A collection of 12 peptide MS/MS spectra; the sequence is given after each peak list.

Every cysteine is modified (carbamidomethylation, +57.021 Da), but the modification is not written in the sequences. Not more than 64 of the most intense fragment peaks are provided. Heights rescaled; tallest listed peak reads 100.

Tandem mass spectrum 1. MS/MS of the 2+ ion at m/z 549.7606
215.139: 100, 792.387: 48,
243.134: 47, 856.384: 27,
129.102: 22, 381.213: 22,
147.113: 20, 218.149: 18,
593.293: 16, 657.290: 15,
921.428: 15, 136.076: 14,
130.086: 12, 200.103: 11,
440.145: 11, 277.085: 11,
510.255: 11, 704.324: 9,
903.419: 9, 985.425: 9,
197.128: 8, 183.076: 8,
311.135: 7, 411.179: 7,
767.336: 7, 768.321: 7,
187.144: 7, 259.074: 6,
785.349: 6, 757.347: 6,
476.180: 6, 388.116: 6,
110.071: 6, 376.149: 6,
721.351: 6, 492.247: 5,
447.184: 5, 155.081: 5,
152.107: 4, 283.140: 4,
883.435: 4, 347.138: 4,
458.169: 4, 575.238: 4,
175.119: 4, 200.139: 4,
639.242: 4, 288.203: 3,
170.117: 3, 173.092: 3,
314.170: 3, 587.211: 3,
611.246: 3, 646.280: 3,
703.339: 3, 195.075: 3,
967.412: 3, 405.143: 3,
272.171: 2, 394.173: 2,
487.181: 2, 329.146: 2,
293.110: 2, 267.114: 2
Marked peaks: 215.14 a2, 792.39 y7-CH4SO, 243.13 b2, 856.38 y7, 129.10 y1-H2O, 381.21 y3, 147.11 y1, 218.15 y2, 593.29 y5-CH4SO, 657.29 y5, 921.43 y8-CH4SO, 136.08 Imm-Y, 130.09 y1-NH3, 200.10 int AQ, 440.15 int M[+15.9949]EY, 277.09 int M[+15.9949]E, 510.26 y4, 985.43 y8, 767.34 y6-H2O, 768.32 y6-NH3, 259.07 int M[+15.9949]E-H2O, 785.35 y6, 476.18 int EAQM[+15.9949], 721.35 y6-CH4SO, 492.25 y4-H2O, 347.14 int AQM[+15.9949], 200.14 y2-H2O, 314.17 b3, 967.41 y8-H2O, 405.14 int QM[+15.9949]E, 329.15 y5 2+
Match: LEAQM[+15.9949]EYAK, 0.99
Error: +0.3 ppm | Order not fixed by the main ion series: none

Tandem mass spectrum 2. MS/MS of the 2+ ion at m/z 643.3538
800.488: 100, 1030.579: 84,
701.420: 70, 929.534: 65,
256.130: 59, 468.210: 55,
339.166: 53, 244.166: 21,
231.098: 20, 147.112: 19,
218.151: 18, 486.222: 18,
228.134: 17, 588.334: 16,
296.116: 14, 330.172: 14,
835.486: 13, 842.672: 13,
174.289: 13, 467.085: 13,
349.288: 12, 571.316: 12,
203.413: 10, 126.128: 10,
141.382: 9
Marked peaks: 800.49 y7, 1030.58 y9, 929.53 y8, 256.13 b3, 468.21 b5-H2O, 339.17 b4-H2O, 231.10 int TE, 147.11 y1, 486.22 b5, 228.13 a3
Match: APSTESPKIEVK, 0.90
Error: +0.4 ppm | Order not fixed by the main ion series: A1-S3, S6-V11

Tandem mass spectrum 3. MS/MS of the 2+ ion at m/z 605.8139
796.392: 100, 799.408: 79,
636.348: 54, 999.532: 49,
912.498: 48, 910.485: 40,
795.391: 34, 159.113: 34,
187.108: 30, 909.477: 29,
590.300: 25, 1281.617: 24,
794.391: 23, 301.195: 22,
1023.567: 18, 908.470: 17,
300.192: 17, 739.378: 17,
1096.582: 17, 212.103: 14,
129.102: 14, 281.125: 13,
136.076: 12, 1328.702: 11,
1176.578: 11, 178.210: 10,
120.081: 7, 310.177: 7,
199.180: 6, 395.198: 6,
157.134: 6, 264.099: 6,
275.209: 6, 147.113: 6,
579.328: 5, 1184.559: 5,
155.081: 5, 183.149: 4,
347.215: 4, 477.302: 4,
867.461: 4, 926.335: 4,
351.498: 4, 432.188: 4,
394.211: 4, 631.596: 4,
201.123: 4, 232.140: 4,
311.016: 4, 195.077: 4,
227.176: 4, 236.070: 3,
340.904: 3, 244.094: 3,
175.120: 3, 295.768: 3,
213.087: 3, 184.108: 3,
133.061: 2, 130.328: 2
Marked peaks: 799.41 y7, 636.35 y6, 999.53 y9, 912.50 y8, 1096.58 y10, 212.10 b2, 281.13 b3-H2O, 136.08 Imm-Y, 395.20 y3, 579.33 y5, 394.21 b4-H2O, 232.14 y2, 195.08 b2-NH3, 175.12 y1, 184.11 a2
Match: NPSLYGALYGR, 0.99
Error: -0.8 ppm | Order not fixed by the main ion series: A7-L8

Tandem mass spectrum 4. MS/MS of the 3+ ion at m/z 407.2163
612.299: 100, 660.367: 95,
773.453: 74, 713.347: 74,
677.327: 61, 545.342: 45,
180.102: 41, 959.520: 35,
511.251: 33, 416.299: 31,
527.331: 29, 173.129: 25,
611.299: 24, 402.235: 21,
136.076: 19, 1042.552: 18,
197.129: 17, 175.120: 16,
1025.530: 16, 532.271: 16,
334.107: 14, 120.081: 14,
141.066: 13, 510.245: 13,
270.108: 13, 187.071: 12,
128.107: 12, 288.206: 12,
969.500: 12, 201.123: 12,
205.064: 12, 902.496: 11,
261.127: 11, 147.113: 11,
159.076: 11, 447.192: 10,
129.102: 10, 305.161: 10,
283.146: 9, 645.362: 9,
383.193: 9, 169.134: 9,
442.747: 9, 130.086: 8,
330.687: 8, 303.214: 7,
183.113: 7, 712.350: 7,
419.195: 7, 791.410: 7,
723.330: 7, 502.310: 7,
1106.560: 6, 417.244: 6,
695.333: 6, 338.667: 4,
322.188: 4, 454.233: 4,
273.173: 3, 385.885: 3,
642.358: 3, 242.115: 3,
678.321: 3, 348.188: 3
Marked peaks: 660.37 y5, 773.45 y6, 545.34 y4, 959.52 y8, 416.30 y3, 527.33 y4-H2O, 1042.55 y9-CH4SO, 197.13 b2-CH4SO, 334.11 int M[+15.9949]GE, 902.50 y7, 261.13 b2, 147.11 y1, 447.19 b4, 129.10 y1-H2O, 383.19 b4-CH4SO, 442.75 y7-H2O 2+, 130.09 y1-NH3, 330.69 y5 2+, 303.21 y2, 419.20 a4, 1106.56 y9, 273.17 y4 2+, 385.89 p-CH4SO 3+, 642.36 y5-H2O
Match: LM[+15.9949]GEIDELRK, 0.99
Error: -0.6 ppm | Order not fixed by the main ion series: none

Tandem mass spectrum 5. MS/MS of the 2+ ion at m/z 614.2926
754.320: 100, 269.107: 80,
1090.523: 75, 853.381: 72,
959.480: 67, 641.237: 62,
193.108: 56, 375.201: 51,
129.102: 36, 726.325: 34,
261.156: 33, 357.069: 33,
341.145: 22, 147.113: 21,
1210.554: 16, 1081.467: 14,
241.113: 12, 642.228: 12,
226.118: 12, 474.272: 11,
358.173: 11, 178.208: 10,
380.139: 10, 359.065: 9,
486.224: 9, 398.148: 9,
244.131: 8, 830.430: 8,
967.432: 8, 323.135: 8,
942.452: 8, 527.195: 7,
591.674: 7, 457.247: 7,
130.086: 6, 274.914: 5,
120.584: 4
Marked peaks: 754.32 b6, 269.11 b2, 1090.52 y9, 853.38 b7, 959.48 y8, 641.24 b5, 375.20 y3, 129.10 y1-H2O, 726.33 a6, 261.16 y2, 147.11 y1, 1081.47 b9, 241.11 a2, 474.27 y4, 358.17 y3-NH3, 380.14 b3-H2O, 398.15 b3, 244.13 y2-NH3, 830.43 y7, 967.43 b8, 942.45 y8-NH3, 527.20 b4, 457.25 y4-NH3, 130.09 y1-NH3
Match: HMEENIVNNK, 0.99
Error: -0.6 ppm | Order not fixed by the main ion series: none

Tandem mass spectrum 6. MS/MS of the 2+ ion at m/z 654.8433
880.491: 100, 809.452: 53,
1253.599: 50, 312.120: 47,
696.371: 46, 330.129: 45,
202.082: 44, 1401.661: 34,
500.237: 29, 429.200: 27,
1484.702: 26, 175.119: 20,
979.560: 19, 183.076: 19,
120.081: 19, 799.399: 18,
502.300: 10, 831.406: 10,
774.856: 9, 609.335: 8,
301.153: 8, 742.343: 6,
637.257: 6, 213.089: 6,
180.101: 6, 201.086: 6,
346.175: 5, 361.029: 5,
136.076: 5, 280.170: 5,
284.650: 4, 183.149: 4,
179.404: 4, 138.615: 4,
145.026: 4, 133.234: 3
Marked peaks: 880.49 y8, 809.45 y7, 312.12 b3-H2O, 696.37 y6, 330.13 b3, 500.24 b5, 429.20 b4, 175.12 y1, 979.56 y9, 183.08 b2-H2O, 120.08 Imm-F, 609.34 y5, 201.09 b2
Match: [+42.0106]-GTEVAISFSSLR, 0.99
Error: -0.1 ppm | Order not fixed by the main ion series: G1-T2, F8-L11

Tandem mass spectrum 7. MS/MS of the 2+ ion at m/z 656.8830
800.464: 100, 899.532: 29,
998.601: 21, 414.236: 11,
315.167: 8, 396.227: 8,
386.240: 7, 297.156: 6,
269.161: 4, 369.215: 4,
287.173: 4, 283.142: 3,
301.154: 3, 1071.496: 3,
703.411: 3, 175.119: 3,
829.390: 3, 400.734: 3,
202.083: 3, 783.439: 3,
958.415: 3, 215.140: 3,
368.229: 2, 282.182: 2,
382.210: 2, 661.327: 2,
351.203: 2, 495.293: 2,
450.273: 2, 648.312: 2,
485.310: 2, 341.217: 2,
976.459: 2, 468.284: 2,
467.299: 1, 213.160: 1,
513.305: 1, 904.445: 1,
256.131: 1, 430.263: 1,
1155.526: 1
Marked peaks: 800.46 y8, 899.53 y9, 998.60 y10, 414.24 b5, 315.17 b4, 396.23 b5-H2O, 386.24 a5, 297.16 b4-H2O, 287.17 a4, 703.41 y7, 175.12 y1, 400.73 y8 2+, 202.08 b3, 783.44 y8-NH3, 215.14 int TL, 495.29 b6-H2O, 450.27 y9 2+, 485.31 a6, 213.16 int IV, 513.31 b6, 256.13 int PGT
Match: GGSIVVPGTGTLVR, 0.90
Error: +0.3 ppm | Order not fixed by the main ion series: G1-S3, G8-V13

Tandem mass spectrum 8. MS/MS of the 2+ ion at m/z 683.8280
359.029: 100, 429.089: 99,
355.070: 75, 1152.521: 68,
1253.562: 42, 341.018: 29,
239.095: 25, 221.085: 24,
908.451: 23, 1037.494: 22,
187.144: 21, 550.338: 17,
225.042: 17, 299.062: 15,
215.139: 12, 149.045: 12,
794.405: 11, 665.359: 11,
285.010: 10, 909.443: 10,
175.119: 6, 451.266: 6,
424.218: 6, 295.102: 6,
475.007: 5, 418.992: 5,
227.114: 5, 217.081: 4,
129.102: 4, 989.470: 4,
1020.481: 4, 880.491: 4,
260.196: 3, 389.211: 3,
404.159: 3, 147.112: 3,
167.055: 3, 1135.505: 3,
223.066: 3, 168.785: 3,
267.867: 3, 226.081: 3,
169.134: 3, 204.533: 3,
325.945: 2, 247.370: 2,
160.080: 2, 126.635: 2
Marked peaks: 1152.52 y9, 1253.56 y10, 908.45 y7, 1037.49 y8, 187.14 a2, 550.34 y4, 215.14 b2, 794.41 y6, 665.36 y5, 175.12 y1, 451.27 y3, 1020.48 y8-NH3, 1135.51 y9-NH3
Match: ITDENEDVYLR, 0.99
Error: +0.2 ppm | Order not fixed by the main ion series: Y9-L10

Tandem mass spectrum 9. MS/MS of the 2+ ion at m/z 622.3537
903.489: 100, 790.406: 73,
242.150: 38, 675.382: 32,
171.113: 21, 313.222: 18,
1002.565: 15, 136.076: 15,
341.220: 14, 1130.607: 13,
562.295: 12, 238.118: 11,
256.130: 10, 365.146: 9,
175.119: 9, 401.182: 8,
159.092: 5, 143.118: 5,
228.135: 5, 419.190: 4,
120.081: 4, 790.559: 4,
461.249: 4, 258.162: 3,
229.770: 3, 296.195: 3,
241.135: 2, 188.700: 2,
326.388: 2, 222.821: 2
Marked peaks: 903.49 y8, 790.41 y7, 242.15 b3, 675.38 y6, 171.11 b2, 313.22 a4, 1002.57 y9, 341.22 b4, 1130.61 y11, 562.30 y5, 175.12 y1, 143.12 a2, 228.14 int GAV, 461.25 y4
Match: LGAVIDLTNTAR, 0.99
Error: -0.3 ppm | Order not fixed by the main ion series: N9-A11

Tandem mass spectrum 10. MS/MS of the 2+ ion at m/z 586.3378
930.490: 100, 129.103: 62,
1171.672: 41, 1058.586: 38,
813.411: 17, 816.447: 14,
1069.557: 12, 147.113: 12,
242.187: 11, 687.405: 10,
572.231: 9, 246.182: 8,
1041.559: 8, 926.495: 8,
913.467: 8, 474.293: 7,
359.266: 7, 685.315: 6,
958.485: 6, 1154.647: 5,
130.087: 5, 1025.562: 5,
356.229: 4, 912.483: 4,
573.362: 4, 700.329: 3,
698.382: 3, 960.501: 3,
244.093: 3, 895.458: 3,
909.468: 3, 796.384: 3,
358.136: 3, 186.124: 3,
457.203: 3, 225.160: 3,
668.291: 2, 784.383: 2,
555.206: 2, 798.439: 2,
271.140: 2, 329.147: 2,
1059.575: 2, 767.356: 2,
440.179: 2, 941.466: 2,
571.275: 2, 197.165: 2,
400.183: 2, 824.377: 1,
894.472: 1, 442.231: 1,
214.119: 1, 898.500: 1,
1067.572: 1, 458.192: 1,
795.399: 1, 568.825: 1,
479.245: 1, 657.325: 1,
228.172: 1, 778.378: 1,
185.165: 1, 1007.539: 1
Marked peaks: 930.49 y8, 129.10 y1-H2O, 1171.67 p, 1058.59 y9, 813.41 b7, 816.45 y7, 147.11 y1, 242.19 b2, 687.41 y6, 246.18 y2, 1041.56 y9-NH3, 926.50 b8, 913.47 y8-NH3, 474.29 y4, 359.27 y3, 130.09 y1-NH3, 1025.56 b9, 356.23 b3, 912.48 y8-H2O, 573.36 y5, 698.38 b6, 244.09 int NE, 909.47 b8-NH3, 796.38 b7-NH3, 358.14 int NEN, 186.12 int NV-CO, 457.20 int NENV, 225.16 b2-NH3, 798.44 y7-H2O, 329.15 int NVD, 442.23 int NVDI, 214.12 int NV, 898.50 a8, 458.19 int ENVD, 795.40 b7-H2O, 228.17 y2-H2O
Match: LKNENVDIVK, 0.99
Error: +0.2 ppm | Order not fixed by the main ion series: none

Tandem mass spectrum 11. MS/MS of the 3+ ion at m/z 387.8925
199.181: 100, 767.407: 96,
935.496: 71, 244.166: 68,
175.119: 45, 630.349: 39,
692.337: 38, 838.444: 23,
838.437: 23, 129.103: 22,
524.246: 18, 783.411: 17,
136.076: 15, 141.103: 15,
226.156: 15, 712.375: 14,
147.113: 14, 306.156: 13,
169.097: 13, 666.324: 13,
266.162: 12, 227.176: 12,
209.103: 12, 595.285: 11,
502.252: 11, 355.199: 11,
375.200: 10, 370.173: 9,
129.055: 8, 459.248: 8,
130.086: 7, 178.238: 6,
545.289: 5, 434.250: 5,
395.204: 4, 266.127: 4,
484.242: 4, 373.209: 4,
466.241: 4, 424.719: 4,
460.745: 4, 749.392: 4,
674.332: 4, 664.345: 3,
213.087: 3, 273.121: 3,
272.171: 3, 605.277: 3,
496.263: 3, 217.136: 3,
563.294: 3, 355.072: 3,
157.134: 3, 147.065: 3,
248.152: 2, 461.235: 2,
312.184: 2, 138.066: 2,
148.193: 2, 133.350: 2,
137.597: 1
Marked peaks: 199.18 a2, 767.41 y6, 935.50 y8, 244.17 y2, 630.35 y5, 692.34 int PAHKEE, 838.44 y7, 129.10 y1-H2O, 524.25 int HKEE, 141.10 int PA-CO, 226.16 y2-H2O, 147.11 y1, 306.16 int PAH, 169.10 int PA, 266.16 int HK, 227.18 b2, 209.10 int AH, 502.25 y4, 355.20 y3-H2O, 375.20 y6-H2O 2+, 459.25 y8-H2O 2+, 130.09 y1-NH3, 434.25 int PAHK, 395.20 int HKE, 484.24 y4-H2O, 373.21 y3, 466.24 int AHKE, 749.39 y6-H2O, 563.29 int PAHKE
Match: LIPAHKEEPK, 0.99
Error: +0.3 ppm | Order not fixed by the main ion series: none

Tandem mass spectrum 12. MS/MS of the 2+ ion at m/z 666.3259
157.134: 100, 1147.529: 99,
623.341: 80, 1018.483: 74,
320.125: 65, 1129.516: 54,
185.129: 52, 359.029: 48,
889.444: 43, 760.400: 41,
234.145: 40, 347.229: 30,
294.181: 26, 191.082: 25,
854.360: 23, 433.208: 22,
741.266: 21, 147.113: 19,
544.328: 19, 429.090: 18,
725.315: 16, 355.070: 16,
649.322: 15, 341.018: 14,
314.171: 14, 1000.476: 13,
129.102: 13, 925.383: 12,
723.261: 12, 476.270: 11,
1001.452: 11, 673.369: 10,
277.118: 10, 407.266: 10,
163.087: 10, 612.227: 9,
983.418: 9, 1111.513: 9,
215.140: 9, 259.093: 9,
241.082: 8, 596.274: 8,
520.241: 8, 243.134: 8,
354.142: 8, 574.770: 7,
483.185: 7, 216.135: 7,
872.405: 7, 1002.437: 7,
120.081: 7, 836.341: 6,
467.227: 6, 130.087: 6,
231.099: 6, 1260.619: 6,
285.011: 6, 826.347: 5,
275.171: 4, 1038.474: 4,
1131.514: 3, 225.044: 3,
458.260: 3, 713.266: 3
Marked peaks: 157.13 a2, 1147.53 y9, 1018.48 y8, 1129.52 y9-H2O, 185.13 b2, 889.44 y7, 760.40 y6, 294.18 y2, 147.11 y1, 544.33 y4, 314.17 b3, 1000.48 y8-H2O, 129.10 y1-H2O, 925.38 b8, 1001.45 y8-NH3, 673.37 y5, 407.27 y3, 215.14 int LE-CO, 259.09 int EE, 241.08 int EE-H2O, 243.13 int LE, 354.14 int SEH, 483.19 int ESEH, 120.08 Imm-F, 467.23 int SEHI, 130.09 y1-NH3, 231.10 int EE-CO, 1260.62 y10, 1038.47 b9
Match: ALEEESEHIFK, 0.99
Error: -2.4 ppm | Order not fixed by the main ion series: none

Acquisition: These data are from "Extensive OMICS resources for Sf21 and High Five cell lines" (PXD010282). Organisms in this study: Spodoptera frugiperda and Trichoplusia ni. For digestion, trypsin was used. Peaks come from MaxQuant's processed lists, in which most multiply charged fragments are given as 1+.